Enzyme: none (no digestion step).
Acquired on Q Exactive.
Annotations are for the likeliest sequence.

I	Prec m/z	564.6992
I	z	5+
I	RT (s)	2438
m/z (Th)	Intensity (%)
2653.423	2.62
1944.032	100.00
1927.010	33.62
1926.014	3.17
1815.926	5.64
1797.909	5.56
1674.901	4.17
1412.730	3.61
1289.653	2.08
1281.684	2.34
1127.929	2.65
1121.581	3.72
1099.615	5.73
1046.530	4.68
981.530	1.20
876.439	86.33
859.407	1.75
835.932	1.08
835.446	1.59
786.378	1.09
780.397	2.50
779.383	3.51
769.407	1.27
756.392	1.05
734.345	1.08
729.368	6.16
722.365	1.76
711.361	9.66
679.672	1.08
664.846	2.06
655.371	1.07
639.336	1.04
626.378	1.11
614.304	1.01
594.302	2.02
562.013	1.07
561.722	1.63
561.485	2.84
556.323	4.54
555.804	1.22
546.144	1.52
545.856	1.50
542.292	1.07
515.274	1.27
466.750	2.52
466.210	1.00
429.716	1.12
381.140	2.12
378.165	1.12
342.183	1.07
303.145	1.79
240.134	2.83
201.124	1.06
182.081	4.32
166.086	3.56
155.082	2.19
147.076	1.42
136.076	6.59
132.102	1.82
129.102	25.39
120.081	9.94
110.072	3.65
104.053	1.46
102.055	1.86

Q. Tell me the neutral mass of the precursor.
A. The neutral mass is 2818.460 Da, from (m/z − 1.00728) × 5.

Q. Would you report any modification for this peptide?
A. Modifications to report: none.

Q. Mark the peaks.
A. 166.086 = y1 | 303.145 = y2 | 466.210 = y3 | 594.302 = y4 | 722.365 = y5 | 779.383 = y6 | 876.439 = y7 | 679.672 = y16^3+ | 1281.684 = y21^2+ | 542.292 = b5 | 655.371 = b6 | 1944.032 = b16 | 859.407 = y7-17 | 240.134 = b2-18 | 1926.014 = b16-18 | 1927.010 = b16-17 | 155.082 = int(PG) | 711.361 = int(PGQKYH) | 102.055 = immonium E | 110.072 = immonium H | 120.081 = immonium F | 136.076 = immonium Y

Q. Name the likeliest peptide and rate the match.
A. KEQGVLKDFLKNHKYDPGQKYHF
Probability correct: 99%
Other possibilities: none

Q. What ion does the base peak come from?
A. For m/z 1944.032, the assignment is b16: the first 16 residues (KEQGVLKDFLKNHKYD), charge 1+.

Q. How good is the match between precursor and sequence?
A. Since the calculated m/z is 564.6984, the error works out to +1.5 ppm.

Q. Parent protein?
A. Gastricsin (Pgc, Q9D7R7), residues 34 to 56.

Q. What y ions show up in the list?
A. y1, y2, y3, y4, y5, y6, y7, y16 and y21.